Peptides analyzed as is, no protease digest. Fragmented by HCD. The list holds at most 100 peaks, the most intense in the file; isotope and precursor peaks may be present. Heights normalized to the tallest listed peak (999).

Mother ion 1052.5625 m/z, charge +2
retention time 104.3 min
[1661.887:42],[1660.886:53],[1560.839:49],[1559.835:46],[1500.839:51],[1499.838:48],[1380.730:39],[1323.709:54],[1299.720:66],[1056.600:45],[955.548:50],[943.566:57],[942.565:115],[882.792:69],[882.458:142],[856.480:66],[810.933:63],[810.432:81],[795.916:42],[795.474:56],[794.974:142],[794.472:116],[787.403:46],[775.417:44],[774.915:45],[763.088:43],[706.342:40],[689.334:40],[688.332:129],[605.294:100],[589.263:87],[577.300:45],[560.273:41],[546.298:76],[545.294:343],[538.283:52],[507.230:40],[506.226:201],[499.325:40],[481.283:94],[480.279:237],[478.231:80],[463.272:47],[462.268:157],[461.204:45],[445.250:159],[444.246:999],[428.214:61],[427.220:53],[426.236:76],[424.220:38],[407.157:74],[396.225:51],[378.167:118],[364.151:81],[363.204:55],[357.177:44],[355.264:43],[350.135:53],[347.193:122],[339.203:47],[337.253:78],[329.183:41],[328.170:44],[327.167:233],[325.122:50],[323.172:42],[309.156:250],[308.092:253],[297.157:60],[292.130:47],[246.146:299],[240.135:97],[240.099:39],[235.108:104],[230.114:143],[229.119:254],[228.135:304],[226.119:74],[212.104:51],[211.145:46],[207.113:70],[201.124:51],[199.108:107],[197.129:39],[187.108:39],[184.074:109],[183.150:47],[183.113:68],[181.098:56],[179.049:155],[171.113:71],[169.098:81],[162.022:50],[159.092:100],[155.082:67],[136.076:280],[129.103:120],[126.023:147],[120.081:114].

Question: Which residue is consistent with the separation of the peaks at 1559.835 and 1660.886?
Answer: The distance between the peaks is 101.051, which fits the residue mass of threonine (T), 101.048.

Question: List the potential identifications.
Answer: VDYAGVTVDELGKVLTPTQV (prob. 0.99)

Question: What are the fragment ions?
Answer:
  136.076 immonium Y
  187.108 a2
  228.135 y2-H2O
  229.119 y2-NH3
  246.146 y2
  292.130 int YAG
  309.156 int PTQ-H2O
  327.167 int PTQ
  328.170 int PTQ M+1
  329.183 y3-H2O
  347.193 y3
  350.135 int DYA
  378.167 b3
  407.157 int DYAG
  426.236 y4-H2O
  427.220 y4-NH3
  428.214 int TPTQ
  444.246 y4
  445.250 y4 M+1
  478.231 a5
  506.226 b5
  507.230 b5 M+1
  545.294 y5
  546.298 y5 M+1
  577.300 a6
  605.294 b6
  688.332 b7-H2O
  689.334 b7-H2O M+1
  706.342 b7
  787.403 b8-H2O
  942.565 y9
  943.566 y9 M+1
  1299.720 y12
  1499.838 y14
  1500.839 y14 M+1
  1559.835 b15
  1560.839 b15 M+1
  1660.886 b16
  1661.887 b16 M+1

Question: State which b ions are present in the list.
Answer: b3, b5, b6, b7, b15 and b16.

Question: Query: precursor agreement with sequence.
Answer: m/z (calc) = 1052.5623; error = +0.2 ppm.